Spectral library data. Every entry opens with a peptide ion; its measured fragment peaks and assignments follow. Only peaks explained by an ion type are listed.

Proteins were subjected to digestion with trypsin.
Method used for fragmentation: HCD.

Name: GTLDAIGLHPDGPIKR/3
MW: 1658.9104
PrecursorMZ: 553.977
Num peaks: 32
110.072 618 immonium H
131.082 240 a2+
141.066 81 b2-H2O+
143.118 117 internal IG-CO
157.134 106 internal AI-CO
159.076 219 b2+
171.113 73 internal IG
175.120 432 y1+
185.129 100 internal AI
187.145 112 internal TL-CO
197.129 123 internal TL-H2O
200.140 72 y3-NH3++
201.123 154 internal LD-CO
215.140 202 internal TL
229.118 149 internal LD
244.165 115 a3+
254.151 171 b3-H2O+
300.157 104 internal LDA
308.172 137 internal GLH
357.177 132 internal DAIG
391.732 96 y7++
451.259 78 y8-H2O++
460.262 181 y8++
545.316 206 y10++
570.374 444 y5+
601.855 164 y11++
637.378 225 y12++
694.888 357 y13++
751.432 126 y14++
782.455 999 y7+
919.511 246 y8+
1089.623 105 y10+
Reliability: 0.99

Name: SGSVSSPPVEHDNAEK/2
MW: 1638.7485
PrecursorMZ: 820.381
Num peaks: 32
110.072 129 immonium H
129.103 230 y1-H2O+
130.087 61 y1-NH3+
145.062 59 b2+
147.113 148 y1+
159.114 92 internal SV-CO
187.109 87 internal SV
214.083 253 b3-H2O+
232.094 357 b3+
274.141 49 internal SVS
301.117 78 internal DNA
303.167 101 a4+
313.152 182 b4-H2O+
331.164 70 b4+
400.185 58 b5-H2O+
418.197 49 b5+
423.224 59 internal PPVE
461.239 57 y4+
487.215 74 b6-H2O+
519.751 61 y9++
520.251 71 y9++ isotope
568.276 469 y10++
576.266 66 y5+
713.323 198 y6+
842.365 178 y7+
941.451 47 y8+
1038.488 330 y9+
1117.536 97 y10-H2O+
1118.526 109 y10-NH3+
1135.541 999 y10+
1222.585 187 y11+
1309.599 294 y12+
Reliability: 0.99

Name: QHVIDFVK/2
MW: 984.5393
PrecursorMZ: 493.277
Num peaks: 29
110.072 302 immonium H
120.081 999 immonium F
129.103 646 y1-H2O+
130.087 483 y1-NH3+
147.113 772 y1+
235.111 51 internal DF-CO
246.182 146 y2+
248.115 257 b2-H2O+
249.099 650 b2-NH3+
263.105 53 internal DF
266.125 77 b2+
328.189 103 internal VID
347.181 94 b3-H2O+
348.167 262 b3-NH3+
365.196 59 b3+
376.189 92 internal IDF
393.252 134 y3+
429.250 85 y7++
460.271 51 b4-H2O+
461.253 68 b4-NH3+
484.275 144 parent-H2O++
484.771 136 parent-NH3++
508.280 127 y4+
575.295 283 b5-H2O+
576.283 370 b5-NH3+
621.369 157 y5+
720.431 225 y6+
722.362 169 b6-H2O+
723.356 161 b6-NH3+
Reliability: 0.99